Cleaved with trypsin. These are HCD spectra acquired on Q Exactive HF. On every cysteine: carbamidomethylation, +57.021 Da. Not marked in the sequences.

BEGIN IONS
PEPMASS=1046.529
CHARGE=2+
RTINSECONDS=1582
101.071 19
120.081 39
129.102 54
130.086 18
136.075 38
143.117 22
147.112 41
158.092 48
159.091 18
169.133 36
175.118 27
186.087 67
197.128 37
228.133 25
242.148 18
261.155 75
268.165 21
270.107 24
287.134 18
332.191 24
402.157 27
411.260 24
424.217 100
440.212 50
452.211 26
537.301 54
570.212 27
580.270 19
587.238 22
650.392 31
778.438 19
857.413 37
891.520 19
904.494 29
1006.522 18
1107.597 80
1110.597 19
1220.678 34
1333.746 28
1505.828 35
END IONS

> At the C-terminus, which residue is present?
Lysine (K).

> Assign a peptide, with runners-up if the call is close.
NATDNAGDLISELQLIYNK
Reliability: 99%

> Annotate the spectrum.
y1 147.112
y2 261.155
y3 424.217
y4 537.301
y5 650.392
y6 778.438
y7 891.520
y9 1107.597
y10 1220.678
y11 1333.746
y13 1505.828
b2 186.087
b3 287.134
b4 402.157
b6 587.238
y1-H2O 129.102
y1-NH3 130.086
b3-NH3 270.107
b6-NH3 570.212
a2 158.092
int LQ 242.148
imm. Q 101.071
imm. Y 136.075

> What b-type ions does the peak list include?
b2, b3, b4 and b6.

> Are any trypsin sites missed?
Zero.

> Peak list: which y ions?
y1, y2, y3, y4, y5, y6, y7, y9, y10, y11 and y13.